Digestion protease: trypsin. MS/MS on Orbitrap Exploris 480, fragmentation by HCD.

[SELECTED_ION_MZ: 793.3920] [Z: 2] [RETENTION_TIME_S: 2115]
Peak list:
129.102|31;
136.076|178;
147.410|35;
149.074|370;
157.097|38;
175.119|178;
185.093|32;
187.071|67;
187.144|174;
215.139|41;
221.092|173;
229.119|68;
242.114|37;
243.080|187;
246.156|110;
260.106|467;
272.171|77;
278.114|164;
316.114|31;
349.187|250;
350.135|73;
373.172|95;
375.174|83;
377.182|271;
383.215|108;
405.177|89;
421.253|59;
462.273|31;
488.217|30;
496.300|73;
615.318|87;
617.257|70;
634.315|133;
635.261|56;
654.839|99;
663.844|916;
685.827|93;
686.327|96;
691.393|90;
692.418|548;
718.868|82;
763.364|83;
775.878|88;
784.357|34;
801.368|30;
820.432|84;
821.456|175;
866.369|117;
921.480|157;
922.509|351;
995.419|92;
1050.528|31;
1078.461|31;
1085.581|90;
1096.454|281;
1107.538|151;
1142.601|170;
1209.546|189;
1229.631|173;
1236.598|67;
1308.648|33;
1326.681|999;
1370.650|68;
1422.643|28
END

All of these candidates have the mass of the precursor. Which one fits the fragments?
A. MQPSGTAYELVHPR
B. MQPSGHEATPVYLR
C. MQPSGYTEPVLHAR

Choice C, MQPSGYTEPVLHAR. Per candidate, the matched b and y ions number 9 for A, 8 for B and 14 for C.

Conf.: 0.99
Peak labels: 175.119 y1 +R, 246.156 y2 +A, 383.215 y3 +H, 496.300 y4 +L, 692.418 y6 +PV, 821.456 y7 +E, 922.509 y8 +T, 1085.581 y9 +Y, 1142.601 y10 +G, 1229.631 y11 +S, 615.318 y11++, 1326.681 y12 +P, 663.844 y12++, 260.106 b2 +MQ, 654.839 y12-H2O++, 718.868 y13-H2O++, 243.080 b2-NH3, 157.097 internal PS-CO, 185.093 internal PS, 242.114 internal PSG, 405.177 internal PSGY, 421.253 internal VLHA, 136.076 immonium Y
Looks chimeric with: YGEEGETEAQFVAR (2+, m/z 793.36): 221.092 b2, 350.135 b3, 691.393 y6, 820.432 y7, 921.480 y8, 1050.528 y9, 1107.538 y10, 1422.643 y13